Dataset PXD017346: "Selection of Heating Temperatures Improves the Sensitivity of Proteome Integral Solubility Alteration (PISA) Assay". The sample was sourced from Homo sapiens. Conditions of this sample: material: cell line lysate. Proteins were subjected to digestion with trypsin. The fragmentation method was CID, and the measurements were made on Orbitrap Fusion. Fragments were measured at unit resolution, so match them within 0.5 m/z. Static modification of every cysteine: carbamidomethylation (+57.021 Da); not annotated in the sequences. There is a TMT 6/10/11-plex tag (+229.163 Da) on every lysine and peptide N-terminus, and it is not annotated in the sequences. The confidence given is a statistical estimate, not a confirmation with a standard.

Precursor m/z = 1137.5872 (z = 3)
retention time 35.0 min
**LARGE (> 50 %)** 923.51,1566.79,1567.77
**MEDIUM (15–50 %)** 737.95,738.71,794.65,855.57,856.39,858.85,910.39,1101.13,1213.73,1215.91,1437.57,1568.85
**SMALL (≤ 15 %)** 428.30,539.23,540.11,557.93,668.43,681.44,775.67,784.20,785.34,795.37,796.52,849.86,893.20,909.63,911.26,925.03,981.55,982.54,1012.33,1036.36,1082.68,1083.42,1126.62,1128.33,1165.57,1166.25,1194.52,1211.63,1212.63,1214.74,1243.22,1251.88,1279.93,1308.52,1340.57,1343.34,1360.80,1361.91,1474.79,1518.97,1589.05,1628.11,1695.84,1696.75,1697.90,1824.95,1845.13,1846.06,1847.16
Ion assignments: 539.23 is y2; 668.43 is y3; 796.52 is y4; 910.39 is y5; 981.55 is y6; 1082.68 is y7; 1211.63 is y8; 1340.57 is y9; 1566.79 is y11; 784.20 is y11++; 1695.84 is y12; 855.57 is b6; 428.30 is b6++; 557.93 is b9++; 1213.73 is b10; 1360.80 is b11; 1474.79 is b12; 737.95 is b12++; 794.65 is b13++; 858.85 is b14++; 1845.13 is b15; 1036.36 is b17++; 1165.57 is b19++; 1215.91 is b20++; 1308.52 is b22++; 856.39 is b6 13C; 982.54 is y6 13C; 1214.74 is b10 13C; 1567.77 is y11 13C; 1696.75 is y12 13C
Top candidate: RLLGADSATVFNIQEPEEETANQEYK (prob. 99%)
Formula: C143[13C]8H238N36[15N]2O51
Calculated mass: 3409.7407 Da
Explained intensity: 54%
Protein match: Palladin (PALLD, Q8WX93)
Protein positions: 935-960
Taxon: Homo sapiens
Residues the ladder does not order: R1-D6, S7-T9, P16-E17, Y25-K26